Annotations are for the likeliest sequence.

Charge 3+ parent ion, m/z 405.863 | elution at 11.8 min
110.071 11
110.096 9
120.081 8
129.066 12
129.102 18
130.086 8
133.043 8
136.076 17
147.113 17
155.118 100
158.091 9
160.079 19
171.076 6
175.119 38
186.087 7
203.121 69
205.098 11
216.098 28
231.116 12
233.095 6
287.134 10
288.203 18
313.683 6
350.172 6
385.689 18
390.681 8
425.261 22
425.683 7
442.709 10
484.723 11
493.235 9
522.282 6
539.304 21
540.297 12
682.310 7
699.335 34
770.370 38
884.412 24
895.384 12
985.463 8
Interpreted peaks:
y_1	175.12
y_2	288.20
y_3	425.26
y_4	539.30
y_5	699.34
y_5(2+)	350.17
y_6	770.37
y_6(2+)	385.69
y_7	884.41
y_7(2+)	442.71
y_8	985.46
y_8(2+)	493.24
b_2	231.12
y_1-NH3	158.09
y_4-NH3	522.28
y_5-NH3	682.31
y_8-NH3(2+)	484.72
a_2	203.12
NA internal	186.09
MT-CO internal	205.10
TN internal	216.10
MT internal	233.10
TNA internal	287.13
immonium H	110.07
immonium C(cam)	133.04
Sequences that fit:
* VMTNAC[Carbamidomethyl]NHLR (99%)
Mods: carbamidomethylation on C6
Elemental formula: C48H82N18O15S2
Monoisotopic mass: 1214.5648 Da
Explained intensity: 63%
Precursor neutral mass: 1214.567 Da
Order not shown by the fragments: V1-M2

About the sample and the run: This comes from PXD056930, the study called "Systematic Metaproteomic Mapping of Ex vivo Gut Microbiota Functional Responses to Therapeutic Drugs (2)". The study tests how 312 therapeutic compounds affect the metaproteomes of six ex vivo cultured human gut microbiota, looking at functional redundancy and antimicrobial resistance proteins. This deposit holds two label-free runs from the drug-screen plates. Digest: trypsin. The measurements used Orbitrap Exploris 480 as the mass spectrometer and HCD for fragmentation.